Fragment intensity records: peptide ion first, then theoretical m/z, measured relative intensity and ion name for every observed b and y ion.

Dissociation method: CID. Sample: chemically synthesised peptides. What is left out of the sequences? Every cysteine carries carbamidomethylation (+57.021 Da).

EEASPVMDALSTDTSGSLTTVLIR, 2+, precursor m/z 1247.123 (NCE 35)
401.29	12	y3
500.36	7	y4
514.21	2	b5
601.40	12	y5
613.28	3	b6
702.45	18	y6
725.89	1	y14++
744.32	3	b7
815.53	12	y7
859.35	5	b8
902.57	13	y8
930.39	12	b9
940.99	2	y18++
959.59	33	y9
1039.05	26	y20++
1043.47	22	b10
1046.62	27	y10
1082.56	8	y21++
1130.50	9	b11
1147.67	30	y11
1182.60	4	y23++
1231.55	4	b12
1262.70	32	y12
1346.58	11	b13
1363.74	40	y13
1447.63	6	b14
1450.77	100	y14
1534.66	5	b15
1563.86	33	y15
1634.90	26	y16
1678.71	4	b17
1749.92	25	y17
1791.80	5	b18
1880.96	18	y18
1892.84	3	b19
1980.03	2	y19
1993.89	3	b20

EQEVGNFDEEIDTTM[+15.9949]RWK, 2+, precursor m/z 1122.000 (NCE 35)
486.22	4	b4
489.29	8	y3
636.33	8	y4
657.28	8	b6
662.81	8	y10++
737.38	12	y5
804.35	8	b7
838.42	100	y6
850.88	4	y13++
879.39	33	y14++
919.38	12	b8
928.93	46	y15++
953.45	38	y7
993.45	25	y16++
1048.42	33	b9
1057.48	42	y17++
1066.54	21	y8
1177.46	12	b10
1195.58	17	y9
1290.55	8	b11
1324.62	83	y10
1405.58	38	b12
1439.65	21	y11
1586.72	8	y12
1757.78	17	y14
1910.81	4	b16

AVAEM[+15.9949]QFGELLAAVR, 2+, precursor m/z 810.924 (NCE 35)
274.19	17	y2
345.22	47	y3
371.19	5	b4
416.26	88	y4
518.23	10	b5
529.35	57	y5
552.31	1	y10++
625.83	17	y11++
642.43	38	y6
646.29	16	b6
690.35	18	y12++
725.87	100	y13++
771.47	19	y7
775.41	12	y14++
793.35	56	b7
828.49	99	y8
850.38	8	b8
975.56	66	y9
979.42	27	b9
1092.50	33	b10
1103.62	48	y10
1205.59	62	b11
1250.66	33	y11
1276.62	55	b12
1347.66	38	b13
1379.70	6	y12
1446.73	32	b14
1450.74	8	y13